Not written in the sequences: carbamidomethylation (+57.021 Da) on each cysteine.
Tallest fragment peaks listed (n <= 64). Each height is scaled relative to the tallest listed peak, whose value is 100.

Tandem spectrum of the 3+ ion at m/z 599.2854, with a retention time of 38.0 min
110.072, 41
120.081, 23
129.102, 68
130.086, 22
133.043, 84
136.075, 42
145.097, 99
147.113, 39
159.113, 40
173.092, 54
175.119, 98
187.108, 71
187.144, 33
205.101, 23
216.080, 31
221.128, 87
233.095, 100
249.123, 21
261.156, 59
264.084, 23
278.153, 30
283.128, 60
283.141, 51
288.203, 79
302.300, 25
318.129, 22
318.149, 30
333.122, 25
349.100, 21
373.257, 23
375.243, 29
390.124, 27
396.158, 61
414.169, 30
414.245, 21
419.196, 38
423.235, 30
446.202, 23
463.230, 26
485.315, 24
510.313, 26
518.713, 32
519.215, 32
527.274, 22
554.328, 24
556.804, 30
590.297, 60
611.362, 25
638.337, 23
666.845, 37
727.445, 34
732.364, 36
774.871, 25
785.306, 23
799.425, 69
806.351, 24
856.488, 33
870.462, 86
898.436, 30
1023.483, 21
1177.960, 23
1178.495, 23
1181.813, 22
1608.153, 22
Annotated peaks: 145.097: a2; 175.119: y1; 870.462: y8; 133.043: imm. C(cam); 799.425: y7; 173.092: b2; 136.075: imm. Y; 110.072: imm. H; 666.845: y11^2; 732.364: y12^2; 519.215: b9-NH3^2; 556.804: y9^2; 510.313: y4; 463.230: int(GYK(gg)); 611.362: y5; 333.122: b3; 373.257: y3; 638.337: y10^2; 349.100: int(CMG)
Match: TACMGYK(gg)AGMTHVVR (99%)
PTMs: a diglycine remnant of ubiquitin on K7 | Monoisotopic mass: 1794.8328 Da | Mass error: +0.9 ppm | Share of listed intensity explained: 35% | Bonds covered: 11 of 14 | Protein: 60s ribosomal protein l3 (A0A0F7SSD0) | Protein positions: 44-58 | Species: Phaffia rhodozyma | Observed mass: 1794.834 Da | Stretches of unproven order: T1-A2, G9-M10

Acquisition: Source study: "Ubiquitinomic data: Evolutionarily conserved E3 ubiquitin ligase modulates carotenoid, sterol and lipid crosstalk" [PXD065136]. Derived from Phaffia rhodozyma. Recorded for this sample: strain: CBS 6938; material: cells; time: 12 h culture; extract: K-ε-GG ubiquitin remnant peptide enrichment. Digestion: trypsin. Fragmentation was carried out by HCD, with Q Exactive HF-X as the instrument.